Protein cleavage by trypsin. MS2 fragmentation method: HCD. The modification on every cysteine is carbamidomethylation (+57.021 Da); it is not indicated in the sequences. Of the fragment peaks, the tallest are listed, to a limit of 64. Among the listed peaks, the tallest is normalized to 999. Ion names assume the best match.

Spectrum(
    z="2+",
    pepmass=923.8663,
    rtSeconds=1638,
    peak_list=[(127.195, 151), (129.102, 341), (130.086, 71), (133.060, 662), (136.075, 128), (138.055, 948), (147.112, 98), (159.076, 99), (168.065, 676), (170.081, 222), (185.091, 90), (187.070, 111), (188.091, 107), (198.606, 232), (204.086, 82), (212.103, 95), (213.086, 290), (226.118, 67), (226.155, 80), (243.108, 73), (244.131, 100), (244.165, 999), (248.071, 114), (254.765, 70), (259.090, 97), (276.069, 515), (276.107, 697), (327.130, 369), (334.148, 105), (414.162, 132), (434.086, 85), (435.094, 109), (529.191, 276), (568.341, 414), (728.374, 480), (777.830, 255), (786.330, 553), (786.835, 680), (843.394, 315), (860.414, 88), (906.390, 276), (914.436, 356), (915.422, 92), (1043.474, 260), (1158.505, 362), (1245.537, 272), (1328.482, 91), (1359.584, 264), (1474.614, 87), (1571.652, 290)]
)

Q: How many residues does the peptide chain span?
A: It contains 16 residues.

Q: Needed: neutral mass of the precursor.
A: In daltons, 1845.718, from (m/z − 1.00728) × 2.

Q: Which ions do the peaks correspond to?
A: y1 +K 147.112; y2 +P 244.165; y5 +PNL 568.341; y6 +C 728.374; y7 +D 843.394; y8 +A 914.436; y9 +E 1043.474; y10 +D 1158.505; y11 +S 1245.537; y12 +N 1359.584; y13 +D 1474.614; y14 +P 1571.652; y14++ 786.330; b2 +DC 276.069; y1-H2O 129.102; y1-NH3 130.086; y2-H2O 226.155; y14-NH3++ 777.830; a2 248.071; int. AD-CO 159.076; int. PD-CO 185.091; int. AD 187.070; int. PN 212.103; int. PD 213.086; int. PDN 327.130; int. PDNS 414.162; y14++ isotope 786.835

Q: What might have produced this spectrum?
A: DCPDNSDEADCPNLPK - 99%

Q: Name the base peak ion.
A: m/z 244.165 is labelled y2, which refers to the last 2 residues (PK), charge 1+.

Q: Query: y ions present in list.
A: y1, y2, y5, y6, y7, y8, y9, y10, y11, y12, y13 and y14.

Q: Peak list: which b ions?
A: b2.